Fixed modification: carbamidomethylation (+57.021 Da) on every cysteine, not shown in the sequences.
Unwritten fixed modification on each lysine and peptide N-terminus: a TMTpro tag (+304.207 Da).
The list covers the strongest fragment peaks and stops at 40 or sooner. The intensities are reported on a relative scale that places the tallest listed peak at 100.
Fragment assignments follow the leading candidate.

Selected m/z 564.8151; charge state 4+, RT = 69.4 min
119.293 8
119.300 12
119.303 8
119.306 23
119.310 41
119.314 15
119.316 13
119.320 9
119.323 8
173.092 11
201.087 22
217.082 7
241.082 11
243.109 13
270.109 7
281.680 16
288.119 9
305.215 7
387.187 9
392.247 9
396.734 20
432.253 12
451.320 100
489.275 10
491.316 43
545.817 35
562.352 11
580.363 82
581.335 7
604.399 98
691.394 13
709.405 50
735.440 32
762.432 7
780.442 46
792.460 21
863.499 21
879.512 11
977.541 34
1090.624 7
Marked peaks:
173.092 internal AE-CO
201.087 internal AE
217.082 internal SE
243.109 internal GAN
270.109 internal ASE-H2O
281.680 y2-H2O^2+
288.119 internal ASE
305.215 tag ion
387.187 internal ASEV
392.247 b1
451.320 y1
491.316 b2
562.352 y2-H2O
580.363 y2
604.399 b3
691.394 y3-H2O
709.405 y3
735.440 b4
762.432 y4-H2O
780.442 y4
792.460 b5
863.499 b6
879.512 y5
977.541 b7
1090.624 b8
Leading candidate: SVLMGANIASEVAEEK
Match confidence: 99%
Modified residues: only the fixed ones
Molecular formula: C85[13C]14H168N20[15N]4O32S
Error: -0.7 ppm
Backbone bonds with an ion: 13 of 15
From protein: Glycerol-3-phosphate dehydrogenase [NAD(+)], cytoplasmic (Gpd1, P13707)
Position in protein: 145-160
Stretches of unproven order: A9-E11

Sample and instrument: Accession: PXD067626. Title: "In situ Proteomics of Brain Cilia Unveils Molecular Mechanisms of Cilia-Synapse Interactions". Sample species: Mus musculus. Peptides were generated by digestion with trypsin. The spectra were recorded with HCD fragmentation.